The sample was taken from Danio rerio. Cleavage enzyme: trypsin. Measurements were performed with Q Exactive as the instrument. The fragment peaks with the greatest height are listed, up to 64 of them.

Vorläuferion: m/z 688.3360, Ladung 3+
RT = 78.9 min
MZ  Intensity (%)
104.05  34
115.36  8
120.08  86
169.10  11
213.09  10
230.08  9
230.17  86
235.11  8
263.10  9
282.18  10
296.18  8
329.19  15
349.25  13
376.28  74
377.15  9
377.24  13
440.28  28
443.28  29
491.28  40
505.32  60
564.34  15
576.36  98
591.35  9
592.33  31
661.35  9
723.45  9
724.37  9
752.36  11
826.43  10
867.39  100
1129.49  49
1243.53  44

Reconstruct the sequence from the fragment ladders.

Precursor: m/z 688.3360; charge: 3+; neutral mass: 2061.986 Da.

Here is the y series, read from the C-terminus and starting from water plus a proton (19.018):
y1 376.28: +357.26 = K(+229.16)
y2 505.32: +129.04 = E
y3 576.36: +71.04 = A
MH+ minus the last y ion: 1486.63 = a gap, not read here

The b ladder begins at 1.007 (a proton) and is read from the N-terminus:
b1 377.24: +376.23 = F with the terminal +229.16
b2 491.28: +114.04 = N
b3 592.33: +101.05 = T
b4 752.36: +160.03 = C(+57.02)
b5 867.39: +115.03 = D
b7 1129.49: +262.10 = a gap that may be D + F, or M + M (this step gives no order)
b8 1243.53: +114.04 = N

The complement of y 576.36 lies 244.11 from b 1243.53: a gap that may be F + P, or L/I + M (this step gives no order)

Reading, N- to C-terminus: [TMT6plex]-FNTC[Carbamidomethyl]D[262.10]N[244.11]AEK[TMT6plex] (unresolved stretches are given as masses).

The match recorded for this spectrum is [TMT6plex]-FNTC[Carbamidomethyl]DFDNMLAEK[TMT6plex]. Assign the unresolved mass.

262.10 Da is FD, whose residues add up to 262.095.
244.11 Da is ML, whose residues add up to 244.125.
Whole peptide: calculated 2061.991 Da, measured 2061.986.

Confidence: 99%
Ions assigned: 104.05 [imm M], 120.08 [imm F], 230.08 [DN internal], 230.17 [intact tag], 235.11 [DF-CO internal], 263.10 [DF internal], 349.25 [a1], 376.28 [y1], 377.15 [FDN internal], 377.24 [b1], 491.28 [b2], 505.32 [y2], 564.34 [a3], 576.36 [y3], 592.33 [b3], 724.37 [a4], 752.36 [b4], 867.39 [b5], 1129.49 [b7], 1243.53 [b8]